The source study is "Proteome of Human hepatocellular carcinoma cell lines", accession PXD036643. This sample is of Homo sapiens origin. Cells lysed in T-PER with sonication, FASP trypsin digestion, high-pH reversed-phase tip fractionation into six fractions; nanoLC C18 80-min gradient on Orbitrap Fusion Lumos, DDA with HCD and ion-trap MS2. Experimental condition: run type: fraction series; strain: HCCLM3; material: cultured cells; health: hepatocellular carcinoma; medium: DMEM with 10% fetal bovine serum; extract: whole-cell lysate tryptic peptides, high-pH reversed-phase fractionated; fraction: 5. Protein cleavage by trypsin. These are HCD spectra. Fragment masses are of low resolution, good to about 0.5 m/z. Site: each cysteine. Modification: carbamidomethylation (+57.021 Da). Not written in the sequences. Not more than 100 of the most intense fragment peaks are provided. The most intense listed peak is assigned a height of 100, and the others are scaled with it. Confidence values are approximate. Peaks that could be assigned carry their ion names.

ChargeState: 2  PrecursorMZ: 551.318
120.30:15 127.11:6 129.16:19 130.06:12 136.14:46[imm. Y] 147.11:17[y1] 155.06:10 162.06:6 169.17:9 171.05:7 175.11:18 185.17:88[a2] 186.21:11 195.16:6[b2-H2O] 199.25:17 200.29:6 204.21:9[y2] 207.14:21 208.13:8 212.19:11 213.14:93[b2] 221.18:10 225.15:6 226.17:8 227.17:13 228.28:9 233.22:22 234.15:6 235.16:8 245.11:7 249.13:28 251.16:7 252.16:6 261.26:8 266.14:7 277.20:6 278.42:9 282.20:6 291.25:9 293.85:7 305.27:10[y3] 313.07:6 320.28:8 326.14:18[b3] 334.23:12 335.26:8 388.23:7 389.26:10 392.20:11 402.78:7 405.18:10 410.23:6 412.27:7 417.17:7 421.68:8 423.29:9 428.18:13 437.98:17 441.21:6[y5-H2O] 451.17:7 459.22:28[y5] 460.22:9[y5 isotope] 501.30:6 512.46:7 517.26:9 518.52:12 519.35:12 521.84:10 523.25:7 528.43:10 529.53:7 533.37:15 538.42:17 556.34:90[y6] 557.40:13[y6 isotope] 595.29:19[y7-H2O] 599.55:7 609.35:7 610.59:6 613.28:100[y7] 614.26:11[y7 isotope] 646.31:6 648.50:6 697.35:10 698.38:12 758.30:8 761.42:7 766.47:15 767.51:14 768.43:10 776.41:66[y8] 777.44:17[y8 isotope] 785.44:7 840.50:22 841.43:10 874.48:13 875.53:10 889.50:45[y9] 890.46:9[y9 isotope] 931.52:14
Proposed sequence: VLLYGPPGTGK [probable, 95%]; else VILYGPPGTGK [unlikely, 5%]
Modified residues: none; Theoretical neutral mass: 1100.6230 Da; Bonds covered: 8 of 10; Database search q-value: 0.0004; Measured neutral mass: 1100.621 Da; Peptide ends: one end was not made by the enzyme